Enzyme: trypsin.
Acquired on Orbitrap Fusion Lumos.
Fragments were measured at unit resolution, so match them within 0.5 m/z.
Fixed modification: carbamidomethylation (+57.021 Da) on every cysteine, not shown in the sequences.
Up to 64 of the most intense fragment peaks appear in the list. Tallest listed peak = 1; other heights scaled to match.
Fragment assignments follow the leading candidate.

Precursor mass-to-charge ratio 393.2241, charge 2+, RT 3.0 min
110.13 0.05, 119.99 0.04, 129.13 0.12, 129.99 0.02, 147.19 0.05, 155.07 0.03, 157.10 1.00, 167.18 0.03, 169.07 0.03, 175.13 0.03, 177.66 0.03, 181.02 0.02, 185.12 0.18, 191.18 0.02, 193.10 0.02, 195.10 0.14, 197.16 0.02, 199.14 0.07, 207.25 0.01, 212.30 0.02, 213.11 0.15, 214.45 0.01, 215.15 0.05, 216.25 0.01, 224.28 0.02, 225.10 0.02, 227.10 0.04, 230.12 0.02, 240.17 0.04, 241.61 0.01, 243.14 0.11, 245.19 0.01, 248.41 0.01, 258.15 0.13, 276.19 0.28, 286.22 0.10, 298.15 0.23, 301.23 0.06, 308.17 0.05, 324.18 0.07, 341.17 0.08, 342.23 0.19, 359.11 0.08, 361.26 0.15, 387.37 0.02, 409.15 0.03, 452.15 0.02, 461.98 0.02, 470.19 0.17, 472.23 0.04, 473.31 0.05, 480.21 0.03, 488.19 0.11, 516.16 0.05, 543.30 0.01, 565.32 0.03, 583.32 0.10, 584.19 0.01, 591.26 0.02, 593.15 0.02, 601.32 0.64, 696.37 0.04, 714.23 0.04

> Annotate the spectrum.
129.13 [y1-H2O] | 147.19 [y1] | 157.10 [a2] | 167.18 [b2-H2O] | 185.12 [b2] | 258.15 [y2-H2O] | 276.19 [y2] | 298.15 [b3] | 470.19 [y4-H2O] | 488.19 [y4] | 583.32 [y5-H2O] | 584.19 [y5-H2O 13C] | 601.32 [y5] | 696.37 [y6-H2O]

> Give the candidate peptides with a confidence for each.
- ALLPDEK - 95%

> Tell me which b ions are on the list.
b2 and b3.